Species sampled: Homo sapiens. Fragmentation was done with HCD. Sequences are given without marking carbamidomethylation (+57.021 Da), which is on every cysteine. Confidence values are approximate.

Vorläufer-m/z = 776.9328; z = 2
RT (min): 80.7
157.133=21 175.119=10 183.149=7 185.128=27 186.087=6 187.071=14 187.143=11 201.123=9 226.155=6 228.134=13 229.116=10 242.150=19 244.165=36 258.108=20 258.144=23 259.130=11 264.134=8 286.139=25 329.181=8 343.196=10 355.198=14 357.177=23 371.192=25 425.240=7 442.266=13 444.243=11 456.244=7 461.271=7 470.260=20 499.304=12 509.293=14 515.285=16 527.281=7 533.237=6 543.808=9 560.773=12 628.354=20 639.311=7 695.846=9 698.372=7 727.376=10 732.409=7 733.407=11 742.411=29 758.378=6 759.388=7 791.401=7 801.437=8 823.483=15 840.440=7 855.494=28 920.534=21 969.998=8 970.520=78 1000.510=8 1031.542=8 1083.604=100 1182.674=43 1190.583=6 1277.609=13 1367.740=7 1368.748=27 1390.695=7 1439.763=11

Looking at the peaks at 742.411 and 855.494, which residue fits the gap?
Observed difference: 113.083. Matching residue: leucine or isoleucine (L/I). Residue mass: 113.084.

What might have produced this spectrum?
IAGQ(+0.98)VLDINLAAEPK [0.99]

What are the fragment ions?
a2 157.133, b2 185.128, int(GQ(+0.98)) 187.071, int(Q(+0.98)V-CO) 201.123, y2-H2O 226.155, int(IN) 228.134, int(Q(+0.98)V) 229.116, b3 242.150, y2 244.165, int(AGQ(+0.98)) 258.108, int(GQ(+0.98)V) 286.139, a4 343.196, y3-H2O 355.198, int(AGQ(+0.98)V) 357.177, b4 371.192, a5 442.266, y4 444.243, int(LDIN) 456.244, b5 470.260, y5 515.285, b7 698.372, y7 742.411, y8 855.494, y9 970.520, y10 1083.604, y11 1182.674, y13 1368.748, y14 1439.763

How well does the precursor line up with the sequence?
Using the theoretical m/z of 776.9327, one obtains an error of +0.1 ppm.